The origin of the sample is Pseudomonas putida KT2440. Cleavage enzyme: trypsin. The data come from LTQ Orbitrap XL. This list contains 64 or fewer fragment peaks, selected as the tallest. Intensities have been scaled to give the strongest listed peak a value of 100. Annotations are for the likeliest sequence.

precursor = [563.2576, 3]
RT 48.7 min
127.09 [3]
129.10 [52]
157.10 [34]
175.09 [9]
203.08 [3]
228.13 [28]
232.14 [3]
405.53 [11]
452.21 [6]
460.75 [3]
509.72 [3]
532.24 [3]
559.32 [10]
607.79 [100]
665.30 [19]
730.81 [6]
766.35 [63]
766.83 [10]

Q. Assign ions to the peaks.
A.
y2+ +GR: 232.14
y6+: 532.24
y8+ +PH: 766.35
y9++ +H: 452.21
y10++ +D: 509.72
y12++ +PV: 607.79
y13++ +N[Deamidated]: 665.30
y14++ +M: 730.81
b2+ +GV: 157.10
b3+ +A: 228.13
a2+: 129.10
internal AM-CO: 175.09
internal AM: 203.08

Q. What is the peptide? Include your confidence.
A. GVAMN[Deamidated]PVDHPHGGGEGR - 0.99

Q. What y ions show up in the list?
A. y2, y6, y8, y9, y10, y12, y13 and y14.